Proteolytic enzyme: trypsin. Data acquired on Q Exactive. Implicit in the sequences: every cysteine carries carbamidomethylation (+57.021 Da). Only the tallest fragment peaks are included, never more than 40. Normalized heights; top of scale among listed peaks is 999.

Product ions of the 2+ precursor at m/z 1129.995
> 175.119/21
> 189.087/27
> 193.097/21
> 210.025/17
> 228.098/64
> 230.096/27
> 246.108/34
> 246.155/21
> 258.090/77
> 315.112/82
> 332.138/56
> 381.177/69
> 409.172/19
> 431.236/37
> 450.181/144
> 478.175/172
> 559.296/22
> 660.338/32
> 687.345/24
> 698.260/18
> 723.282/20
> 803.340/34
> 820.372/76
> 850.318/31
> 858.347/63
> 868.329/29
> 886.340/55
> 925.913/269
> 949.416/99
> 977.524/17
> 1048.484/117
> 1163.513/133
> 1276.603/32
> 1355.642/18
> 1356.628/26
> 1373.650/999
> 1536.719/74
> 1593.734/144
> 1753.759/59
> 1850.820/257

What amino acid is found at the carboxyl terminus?
Residue: arginine (R).

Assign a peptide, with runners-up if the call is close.
STGYPCGYPIDVECTQGQAR
Confidence in the match: 99%
Alternatives: none in contention

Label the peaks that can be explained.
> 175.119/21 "y1"
> 189.087/27 "b2"
> 193.097/21 "?"
> 210.025/17 "?"
> 228.098/64 "b3-H2O"
> 230.096/27 "internal-PC-CO"
> 246.108/34 "b3"
> 246.155/21 "y2"
> 258.090/77 "internal-PC"
> 315.112/82 "internal-PCG"
> 332.138/56 "?"
> 381.177/69 "a4"
> 409.172/19 "b4"
> 431.236/37 "y4"
> 450.181/144 "?"
> 478.175/172 "internal-GYPC"
> 559.296/22 "y5"
> 660.338/32 "y6"
> 687.345/24 "?"
> 698.260/18 "?"
> 723.282/20 "b7"
> 803.340/34 "y7-NH3"
> 820.372/76 "y7"
> 850.318/31 "?"
> 858.347/63 "a8"
> 868.329/29 "b8-H2O"
> 886.340/55 "b8"
> 925.913/269 "y16^2"
> 949.416/99 "y8"
> 977.524/17 "?"
> 1048.484/117 "y9"
> 1163.513/133 "y10"
> 1276.603/32 "y11"
> 1355.642/18 "y12-H2O"
> 1356.628/26 "y12-NH3"
> 1373.650/999 "y12"
> 1536.719/74 "y13"
> 1593.734/144 "y14"
> 1753.759/59 "y15"
> 1850.820/257 "y16"

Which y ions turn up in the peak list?
y1, y2, y4, y5, y6, y7, y8, y9, y10, y11, y12, y13, y14, y15 and y16.